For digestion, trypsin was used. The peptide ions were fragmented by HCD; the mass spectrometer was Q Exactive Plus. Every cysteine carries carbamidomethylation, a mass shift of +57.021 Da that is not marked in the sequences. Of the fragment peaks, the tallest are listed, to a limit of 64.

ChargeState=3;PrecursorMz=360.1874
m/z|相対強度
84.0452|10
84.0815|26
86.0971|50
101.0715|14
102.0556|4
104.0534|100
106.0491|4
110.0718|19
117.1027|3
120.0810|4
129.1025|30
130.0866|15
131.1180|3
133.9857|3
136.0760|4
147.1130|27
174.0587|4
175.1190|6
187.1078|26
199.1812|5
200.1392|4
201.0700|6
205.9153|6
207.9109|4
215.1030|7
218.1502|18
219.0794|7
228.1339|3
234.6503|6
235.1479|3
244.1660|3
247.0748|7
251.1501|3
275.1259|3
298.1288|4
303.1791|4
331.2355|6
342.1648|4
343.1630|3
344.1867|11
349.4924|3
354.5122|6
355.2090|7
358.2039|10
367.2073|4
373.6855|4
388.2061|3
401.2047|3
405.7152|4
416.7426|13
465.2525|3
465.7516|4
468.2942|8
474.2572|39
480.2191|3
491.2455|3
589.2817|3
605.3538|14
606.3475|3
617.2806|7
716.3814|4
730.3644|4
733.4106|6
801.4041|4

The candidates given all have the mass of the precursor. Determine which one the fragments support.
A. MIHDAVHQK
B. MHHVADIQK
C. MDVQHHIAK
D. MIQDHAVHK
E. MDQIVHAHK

Pick C, MDVQHHIAK.

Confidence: high
Fragment ions:
  147.1130 y1
  218.1502 y2
  331.2355 y3
  468.2942 y4
  234.6503 y4++
  605.3538 y5
  303.1791 y5++
  733.4106 y6
  367.2073 y6++
  416.7426 y7++
  474.2572 y8++
  247.0748 b2
  129.1025 y1-H2O
  130.0866 y1-NH3
  200.1392 y2-H2O
  716.3814 y6-NH3
  465.2525 y8-H2O++
  219.0794 a2
  354.5122 p-NH3+++
  187.1078 DV-CO internal
  215.1030 DV internal
  228.1339 VQ internal
  251.1501 HI internal
  275.1259 HH internal
  343.1630 DVQ internal
  480.2191 DVQH internal
  84.0452 Imm-Q-NH3
  84.0815 Imm-K-NH3
  86.0971 Imm-L/I
  101.0715 Imm-Q
  104.0534 Imm-M
  110.0718 Imm-H